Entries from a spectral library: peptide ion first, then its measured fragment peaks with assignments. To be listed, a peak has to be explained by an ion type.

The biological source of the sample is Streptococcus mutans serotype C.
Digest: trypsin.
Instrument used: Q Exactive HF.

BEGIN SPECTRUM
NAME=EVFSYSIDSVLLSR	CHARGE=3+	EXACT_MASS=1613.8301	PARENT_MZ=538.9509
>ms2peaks
120.081: 0.841 = immonium F, 136.076: 0.348 = immonium Y, 158.092: 0.089 = y1-NH3, 175.119: 0.167 = y1, 201.123: 0.296 = a2,
229.117: 0.100 = b2, 262.151: 0.121 = y2, 375.236: 0.629 = y3, 445.206: 0.111 = b4-H2O, 488.320: 1.000 = y4,
587.388: 0.262 = y5, 674.416: 0.289 = y6, 771.431: 0.091 = y7-H2O, 789.441: 0.392 = y7
END SPECTRUM
Est. probability: 99%

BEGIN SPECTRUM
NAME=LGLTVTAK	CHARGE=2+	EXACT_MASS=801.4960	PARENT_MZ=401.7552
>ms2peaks
86.097: 1.000 = immonium L/I, 171.113: 0.070 = b2, 218.150: 0.043 = y2, 319.198: 0.192 = y3, 418.265: 0.050 = y4,
519.314: 0.080 = y5, 632.398: 0.054 = y6, 689.416: 0.184 = y7
END SPECTRUM
Est. probability: 99%

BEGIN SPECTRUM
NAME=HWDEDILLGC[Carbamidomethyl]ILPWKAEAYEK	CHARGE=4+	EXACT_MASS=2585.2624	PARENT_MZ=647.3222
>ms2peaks
199.180: 0.122 = internal IL-CO, 218.059: 0.408 = internal GC[Carbamidomethyl], 227.175: 0.048 = internal IL, 246.126: 0.125 = internal C[Carbamidomethyl]I-CO, 258.145: 0.087 = y2-H2O,
274.121: 0.106 = internal C[Carbamidomethyl]I, 284.139: 0.119 = internal PW, 296.150: 0.114 = a2, 324.146: 0.213 = b2, 331.142: 0.664 = internal LGC[Carbamidomethyl],
412.234: 0.118 = internal PWK, 439.224: 0.044 = y3, 444.226: 0.170 = internal LLGC[Carbamidomethyl], 510.255: 0.108 = y4, 561.285: 0.221 = y9(2+),
568.216: 0.050 = b4, 617.825: 0.109 = y10(2+), 665.230: 0.109 = b5-H2O, 683.239: 0.847 = b5, 683.353: 0.105 = internal PWKAEA,
710.332: 0.204 = y6, 768.330: 0.208 = a6, 782.887: 0.257 = y13(2+), 796.323: 0.929 = b6, 838.424: 0.140 = y7,
909.406: 0.477 = b7, 1024.500: 0.092 = y8, 1121.560: 1.000 = y9, 1234.649: 0.229 = y10
END SPECTRUM
Est. probability: 99%